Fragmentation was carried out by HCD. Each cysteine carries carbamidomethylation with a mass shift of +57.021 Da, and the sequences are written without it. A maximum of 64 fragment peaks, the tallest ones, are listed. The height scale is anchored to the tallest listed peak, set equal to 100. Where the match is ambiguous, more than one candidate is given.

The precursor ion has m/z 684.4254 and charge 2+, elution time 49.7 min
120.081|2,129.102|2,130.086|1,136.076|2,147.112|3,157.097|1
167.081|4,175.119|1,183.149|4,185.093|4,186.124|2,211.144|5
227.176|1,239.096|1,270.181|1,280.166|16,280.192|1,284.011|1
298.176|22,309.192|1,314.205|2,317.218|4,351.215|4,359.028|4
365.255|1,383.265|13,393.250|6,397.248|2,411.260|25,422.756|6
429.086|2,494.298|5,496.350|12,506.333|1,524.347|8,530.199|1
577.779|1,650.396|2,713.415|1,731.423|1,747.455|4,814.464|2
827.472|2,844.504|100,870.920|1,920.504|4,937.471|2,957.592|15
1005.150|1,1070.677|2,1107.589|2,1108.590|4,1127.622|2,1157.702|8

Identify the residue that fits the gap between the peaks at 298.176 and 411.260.
A gap of 113.084 fits leucine or isoleucine (L/I), residue mass 113.084.

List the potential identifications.
LPSLLPPRPPPAL (prob. 99%)

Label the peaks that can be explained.
157.10 [internal PS-28], 167.08 [internal PS-18], 183.15 [a_2], 185.09 [internal PS], 211.14 [b_2], 227.18 [internal LL], 270.18 [a_3], 280.17 [b_3-18], 298.18 [b_3], 314.21 [internal SLL], 351.22 [internal PPR], 383.27 [a_4], 393.25 [b_4-18], 397.25 [y_4], 411.26 [b_4], 422.76 [y_8^2+], 494.30 [y_5], 496.35 [a_5], 506.33 [b_5-18], 524.35 [b_5], 650.40 [y_6], 747.46 [y_7], 827.47 [y_8-17], 844.50 [y_8], 957.59 [y_9], 1070.68 [y_10], 1157.70 [y_11]

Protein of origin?
Phosphatidylinositol polyphosphate 5-phosphatase type IV (INPP5E, Q9NRR6), residues 185 to 197.

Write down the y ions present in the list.
y4, y5, y6, y7, y8, y9, y10 and y11.

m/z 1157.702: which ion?
You are looking at y_11 at m/z 1157.702, which corresponds to the last 11 residues (SLLPPRPPPAL), charge 1+.

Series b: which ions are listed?
b2, b3, b4 and b5.